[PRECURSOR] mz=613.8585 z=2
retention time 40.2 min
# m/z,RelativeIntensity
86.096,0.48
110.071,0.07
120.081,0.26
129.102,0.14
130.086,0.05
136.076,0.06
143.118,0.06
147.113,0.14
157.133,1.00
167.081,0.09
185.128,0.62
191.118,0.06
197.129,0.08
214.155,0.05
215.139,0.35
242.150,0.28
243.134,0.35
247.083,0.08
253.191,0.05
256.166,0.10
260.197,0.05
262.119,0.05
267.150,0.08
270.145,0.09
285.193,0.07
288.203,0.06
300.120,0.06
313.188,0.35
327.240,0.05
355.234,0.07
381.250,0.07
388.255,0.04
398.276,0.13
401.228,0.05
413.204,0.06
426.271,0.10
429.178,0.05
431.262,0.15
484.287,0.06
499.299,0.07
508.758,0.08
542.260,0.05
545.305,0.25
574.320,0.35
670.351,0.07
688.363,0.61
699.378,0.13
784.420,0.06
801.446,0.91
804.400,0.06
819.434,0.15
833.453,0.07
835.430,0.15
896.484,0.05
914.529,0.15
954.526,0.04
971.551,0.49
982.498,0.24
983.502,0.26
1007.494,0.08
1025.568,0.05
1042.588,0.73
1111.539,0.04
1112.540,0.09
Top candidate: AIAGILE(me)NGNLK (confidence 0.90)
Modifications: methylation on E7
Elemental formula: C54H95N15O17
Theoretical neutral mass: 1225.7030 Da
Share of listed intensity explained: 63%
Backbone bonds with an ion: 9 of 11
Order taken from the database: A1-I2, G9-N10
Identified fragments: 147.11 is y1 | 260.20 is y2 | 431.26 is y4 | 545.31 is y5 | 688.36 is y6 | 801.45 is y7 | 401.23 is y7++ | 914.53 is y8 | 971.55 is y9 | 1042.59 is y10 | 185.13 is b2 | 256.17 is b3 | 313.19 is b4 | 426.27 is b5 | 129.10 is y1-H2O | 130.09 is y1-NH3 | 670.35 is y6-H2O | 784.42 is y7-NH3 | 954.53 is y9-NH3 | 1025.57 is y10-NH3 | 157.13 is a2 | 285.19 is a4 | 398.28 is a5 | 242.15 is internal IAG | 355.23 is internal IAGI | 86.10 is L/I immonium

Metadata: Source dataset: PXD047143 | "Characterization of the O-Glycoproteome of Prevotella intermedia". Species sampled: Prevotella intermedia ATCC 25611 = DSM 20706. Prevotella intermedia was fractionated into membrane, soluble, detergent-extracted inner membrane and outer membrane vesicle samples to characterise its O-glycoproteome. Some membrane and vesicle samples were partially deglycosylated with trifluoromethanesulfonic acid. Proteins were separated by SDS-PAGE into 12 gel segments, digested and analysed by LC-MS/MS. Sample conditions: strain: ATCC 25611. The protease here was trypsin. Instrument = Orbitrap Fusion Lumos.